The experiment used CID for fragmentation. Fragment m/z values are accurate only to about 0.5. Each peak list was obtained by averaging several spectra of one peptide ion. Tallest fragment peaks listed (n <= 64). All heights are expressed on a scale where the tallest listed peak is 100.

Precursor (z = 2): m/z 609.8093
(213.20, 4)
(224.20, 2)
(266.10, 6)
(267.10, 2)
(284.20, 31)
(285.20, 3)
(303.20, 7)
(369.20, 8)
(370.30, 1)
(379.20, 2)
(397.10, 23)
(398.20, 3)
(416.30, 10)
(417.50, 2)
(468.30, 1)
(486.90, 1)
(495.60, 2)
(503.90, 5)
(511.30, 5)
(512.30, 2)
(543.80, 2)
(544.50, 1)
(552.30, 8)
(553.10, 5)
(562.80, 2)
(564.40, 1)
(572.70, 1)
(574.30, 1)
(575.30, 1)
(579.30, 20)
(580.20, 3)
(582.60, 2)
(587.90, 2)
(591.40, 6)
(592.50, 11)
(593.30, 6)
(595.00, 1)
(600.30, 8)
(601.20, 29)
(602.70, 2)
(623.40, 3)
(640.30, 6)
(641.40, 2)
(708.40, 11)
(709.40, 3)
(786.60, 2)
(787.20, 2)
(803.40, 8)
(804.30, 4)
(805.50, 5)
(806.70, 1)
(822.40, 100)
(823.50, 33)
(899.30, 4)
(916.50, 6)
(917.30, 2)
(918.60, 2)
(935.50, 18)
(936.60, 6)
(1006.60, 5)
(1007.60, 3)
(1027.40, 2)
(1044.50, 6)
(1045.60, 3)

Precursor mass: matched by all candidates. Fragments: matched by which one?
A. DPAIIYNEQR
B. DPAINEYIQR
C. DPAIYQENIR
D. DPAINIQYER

Answer B: DPAINEYIQR. For the b and y ions, the match counts are 14 for A, 18 for B, 10 for C and 13 for D.

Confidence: secure, 99%
Fragment matches: b2 (213.20); b3-H2O (266.10); b3 (284.20); y2 (303.20); a4 (369.20); b4 (397.10); y3 (416.30); y8^2+ (503.90); b5 (511.30); b5 isotope (512.30); y9^2+ (552.30); y4 (579.30); y4 isotope (580.20); b6-NH3 (623.40); b6 (640.30); b6 isotope (641.40); y5 (708.40); y5 isotope (709.40); b7 (803.40); b7 isotope (804.30); y6-NH3 (805.50); y6 (822.40); y6 isotope (823.50); b8 (916.50); y7 (935.50); y7 isotope (936.60); y8 (1006.60); y8 isotope (1007.60); b9 (1044.50); b9 isotope (1045.60)